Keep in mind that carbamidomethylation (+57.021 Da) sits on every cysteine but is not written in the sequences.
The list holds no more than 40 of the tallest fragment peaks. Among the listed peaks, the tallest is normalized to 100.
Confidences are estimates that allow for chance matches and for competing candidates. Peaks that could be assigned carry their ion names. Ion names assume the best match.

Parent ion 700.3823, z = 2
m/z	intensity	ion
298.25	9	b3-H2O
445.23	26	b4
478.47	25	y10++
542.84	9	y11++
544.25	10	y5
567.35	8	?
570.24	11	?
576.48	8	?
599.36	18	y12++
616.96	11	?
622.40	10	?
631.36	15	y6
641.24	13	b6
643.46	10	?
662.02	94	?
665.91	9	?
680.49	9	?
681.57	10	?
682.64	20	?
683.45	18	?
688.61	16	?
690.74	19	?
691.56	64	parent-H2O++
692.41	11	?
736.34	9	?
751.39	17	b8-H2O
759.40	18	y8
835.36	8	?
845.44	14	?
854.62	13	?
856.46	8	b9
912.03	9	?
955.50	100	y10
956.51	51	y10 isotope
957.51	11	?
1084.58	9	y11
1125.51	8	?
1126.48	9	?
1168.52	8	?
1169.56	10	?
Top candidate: TTLEPVGASGLAQR, 90%
Calculated mass: 1398.7467 Da | Matched intensity: 52% | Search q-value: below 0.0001 | Precursor neutral mass: 1398.750 Da | Order not fixed by the main ion series: P5-V6, G7-A8, G10-R14

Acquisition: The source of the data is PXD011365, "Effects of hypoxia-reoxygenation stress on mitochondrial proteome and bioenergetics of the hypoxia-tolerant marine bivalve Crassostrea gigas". Sampled organism(s): Magallana gigas. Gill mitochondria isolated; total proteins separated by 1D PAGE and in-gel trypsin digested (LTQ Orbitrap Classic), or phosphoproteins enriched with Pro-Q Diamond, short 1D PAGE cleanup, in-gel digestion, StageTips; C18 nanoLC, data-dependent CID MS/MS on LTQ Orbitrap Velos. Sample conditions: material: gill mitochondria; extract: phosphoprotein-enriched mitochondrial proteins. Proteolysis was carried out with trypsin. Fragment masses are of low resolution, good to about 0.5 m/z.